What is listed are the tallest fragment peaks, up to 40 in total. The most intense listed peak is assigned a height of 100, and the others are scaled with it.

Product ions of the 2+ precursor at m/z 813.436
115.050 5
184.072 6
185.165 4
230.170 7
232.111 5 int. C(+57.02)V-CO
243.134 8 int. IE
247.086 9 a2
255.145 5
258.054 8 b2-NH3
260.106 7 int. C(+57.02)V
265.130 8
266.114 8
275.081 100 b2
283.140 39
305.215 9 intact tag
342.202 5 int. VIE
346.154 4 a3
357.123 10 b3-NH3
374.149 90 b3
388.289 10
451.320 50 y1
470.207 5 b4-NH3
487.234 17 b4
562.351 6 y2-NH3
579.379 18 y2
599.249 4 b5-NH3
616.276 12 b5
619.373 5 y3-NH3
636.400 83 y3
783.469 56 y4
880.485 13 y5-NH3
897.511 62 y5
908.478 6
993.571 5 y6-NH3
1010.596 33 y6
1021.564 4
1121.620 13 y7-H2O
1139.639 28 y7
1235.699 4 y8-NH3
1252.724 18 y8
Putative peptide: NC(+57.02)VIELNFGQK(+304.21), 0.99
Molecular formula: C65[13C]7H117N17[15N]2O21S
Matched intensity: 87%
Bond coverage: 9 of 10
From protein: Heterogeneous nuclear ribonucleoprotein U-like protein 2 (Hnrnpul2, A6HZV0)
Position in protein: 418-428
Species: Rattus norvegicus

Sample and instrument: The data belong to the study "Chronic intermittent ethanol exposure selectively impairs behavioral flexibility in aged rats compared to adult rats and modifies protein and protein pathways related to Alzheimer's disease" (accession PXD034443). The sample comes from Rattus norvegicus. The sample: material: hippocampus; time: young adult (8 weeks old at start); tmt mix: ethanol gavage and water gavage rats; fraction: 1. Peptides were produced with trypsin as the protease. Mass spectrometer used: Q Exactive HF.